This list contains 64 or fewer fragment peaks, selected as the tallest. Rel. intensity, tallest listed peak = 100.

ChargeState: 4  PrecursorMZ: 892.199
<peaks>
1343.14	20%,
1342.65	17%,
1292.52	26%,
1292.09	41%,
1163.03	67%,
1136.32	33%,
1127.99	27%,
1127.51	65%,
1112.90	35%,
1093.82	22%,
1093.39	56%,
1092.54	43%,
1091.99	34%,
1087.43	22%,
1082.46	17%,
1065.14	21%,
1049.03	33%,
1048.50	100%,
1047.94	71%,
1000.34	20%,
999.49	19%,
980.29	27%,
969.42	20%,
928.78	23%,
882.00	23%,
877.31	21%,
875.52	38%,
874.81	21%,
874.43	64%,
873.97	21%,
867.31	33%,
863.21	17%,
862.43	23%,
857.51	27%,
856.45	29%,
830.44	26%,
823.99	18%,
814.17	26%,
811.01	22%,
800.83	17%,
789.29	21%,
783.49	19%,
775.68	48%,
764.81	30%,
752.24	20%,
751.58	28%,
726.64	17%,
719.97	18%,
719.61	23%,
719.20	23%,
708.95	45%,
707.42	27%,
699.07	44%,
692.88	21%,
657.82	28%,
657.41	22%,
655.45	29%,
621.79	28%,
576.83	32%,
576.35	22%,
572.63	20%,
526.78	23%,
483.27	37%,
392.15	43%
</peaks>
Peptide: (+304.21)-AHAAQVTC(+57.02)VAASPHK(+304.21)DSVFLSC(+57.02)SEDNR
Reliability: 99%
Also possible: none found
PTMs: a TMTpro tag on the N-terminus, carbamidomethylation on C8, a TMTpro tag on K15 and carbamidomethylation on C22
Chemical formula: C138[13C]14H243N41[15N]4O49S2
Monoisotopic mass: 3564.7699 Da
Protein match: Methylosome protein WDR77 (WDR77, Q9BQA1)
Organism: Homo sapiens
Residues whose order the peaks leave open: A1-A4, H14-V18, S21-D25, N26-R27
Fragment ions:
- 1048.50: y15^2+
- 1163.03: y18^2+
- 1127.51: y9
- 1093.39: b25^3+
- 775.68: y18^3+
- 699.07: y15^3+
- 392.15: b5^2+
- 1292.09: y20^2+
- 1091.99: y16^2+
- 867.31: y7
- 655.45: b4
- 980.29: y8
- 928.78: y22^3+
- 657.41: b10^2+ or y11^2+
- 692.88: b11^2+
- 572.63: b8^2+
- 1343.14: y21^2+
- 783.49: b5
- 999.49: y14^2+

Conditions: The sample derives from Homo sapiens. Proteolysis was carried out with trypsin. Spectra were acquired by CID fragmentation. MS2 resolution: low (0.5 m/z tolerance).